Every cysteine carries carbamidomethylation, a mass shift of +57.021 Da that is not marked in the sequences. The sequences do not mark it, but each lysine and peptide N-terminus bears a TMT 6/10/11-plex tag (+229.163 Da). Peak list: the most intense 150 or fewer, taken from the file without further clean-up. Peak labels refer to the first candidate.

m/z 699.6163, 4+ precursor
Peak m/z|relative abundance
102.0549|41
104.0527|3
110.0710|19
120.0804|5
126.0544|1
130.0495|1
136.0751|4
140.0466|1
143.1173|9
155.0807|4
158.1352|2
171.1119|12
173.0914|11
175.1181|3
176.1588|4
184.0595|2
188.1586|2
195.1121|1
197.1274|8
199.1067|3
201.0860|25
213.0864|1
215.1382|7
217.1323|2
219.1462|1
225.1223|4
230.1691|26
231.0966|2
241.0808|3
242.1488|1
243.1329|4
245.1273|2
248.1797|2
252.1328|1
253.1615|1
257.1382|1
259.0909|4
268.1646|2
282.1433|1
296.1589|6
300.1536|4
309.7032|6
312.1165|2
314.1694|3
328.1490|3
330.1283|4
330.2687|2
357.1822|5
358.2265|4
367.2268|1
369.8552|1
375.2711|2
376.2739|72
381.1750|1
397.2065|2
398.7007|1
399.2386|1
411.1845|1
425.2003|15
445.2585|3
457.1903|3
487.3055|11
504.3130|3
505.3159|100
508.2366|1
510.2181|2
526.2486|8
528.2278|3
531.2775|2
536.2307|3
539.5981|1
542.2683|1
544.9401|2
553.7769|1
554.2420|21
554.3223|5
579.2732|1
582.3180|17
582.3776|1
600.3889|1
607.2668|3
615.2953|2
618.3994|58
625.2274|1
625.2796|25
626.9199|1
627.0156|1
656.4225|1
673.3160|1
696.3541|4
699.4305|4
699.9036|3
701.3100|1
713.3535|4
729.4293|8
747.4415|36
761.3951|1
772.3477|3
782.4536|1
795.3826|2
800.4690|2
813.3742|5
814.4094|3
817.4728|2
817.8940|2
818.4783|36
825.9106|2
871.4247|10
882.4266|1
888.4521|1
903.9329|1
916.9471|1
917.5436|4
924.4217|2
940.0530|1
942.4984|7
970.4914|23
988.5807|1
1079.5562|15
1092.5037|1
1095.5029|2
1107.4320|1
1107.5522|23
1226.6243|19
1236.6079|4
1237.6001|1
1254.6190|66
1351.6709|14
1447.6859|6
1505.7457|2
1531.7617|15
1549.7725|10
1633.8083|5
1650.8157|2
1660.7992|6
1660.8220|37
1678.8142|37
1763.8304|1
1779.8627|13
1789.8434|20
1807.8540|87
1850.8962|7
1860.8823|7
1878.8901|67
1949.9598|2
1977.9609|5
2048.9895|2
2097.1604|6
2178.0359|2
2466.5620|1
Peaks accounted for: 102.05 imm(E), 104.05 imm(M), 110.07 imm(H), 120.08 imm(F), 143.12 internal AV-CO, 171.11 internal AV, 173.09 internal EA-CO, 195.11 internal PP, 199.11 internal PT, 201.09 internal EA, 213.09 internal TE-H2O, 215.14 internal EL-CO, 217.13 internal FP-CO, 225.12 internal EL-H2O, 230.17 cleaved tag, 231.10 internal TE, 241.08 internal EE-H2O, 242.15 internal AVA, 243.13 internal EL, 245.13 internal FP, 253.16 y2++, 259.09 internal EE, 282.14 internal EAV-H2O, 296.16 internal PPT, 300.15 internal EAV, 309.70 y3++, 312.12 internal EEA-H2O, 314.17 internal AEL, 328.15 internal PTE, 330.13 internal EEA, 357.18 b4++, 358.23 b1, 369.86 b8+++, 376.27 y1, 398.70 b5-H2O++, 425.20 internal PPTE, 445.26 b2, 457.19 internal PTEE, 487.31 y2-H2O, 505.32 y2, 528.23 internal PTEEA, 554.24 internal PPTEE, 554.32 a3, 582.32 b3, 600.39 y3-H2O, 618.40 y3, 625.28 internal PPTEEA, 713.35 b4, 729.43 y4-H2O, 747.44 y4, 800.47 y5-H2O, 814.41 b5, 818.48 y5, 871.42 b6, 917.54 y6, 942.50 a7, 970.49 b7, 988.58 y7, 1079.56 a8, 1107.55 b8, 1226.62 a9, 1236.61 b9-H2O, 1254.62 b9, 1351.67 b10, 1531.76 b12-H2O, 1549.77 b12, 1650.82 a13, 1660.80 b13-H2O, 1678.81 b13, 1779.86 a14, 1789.84 b14-H2O, 1807.85 b14, 1850.90 a15, 1860.88 b15-H2O, 1878.89 b15, 1949.96 a16, 1977.96 b16, 2048.99 b17, 2178.04 b18
Top hit: QSHMTGVHFPPTEEAVAELEK
ID confidence: 99%
Mods: only the fixed ones
Chemical formula: C118[13C]8H197N29[15N]2O38S
Monoisotopic mass: 2794.4366 Da
Explained intensity: 86%
Cleavages seen: 19 of 20
Observed mass: 2794.436 Da

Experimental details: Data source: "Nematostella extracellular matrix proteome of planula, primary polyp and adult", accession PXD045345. Sample origin: Nematostella vectensis. The protein sample was treated with trypsin for digestion. Source instrument: Q Exactive.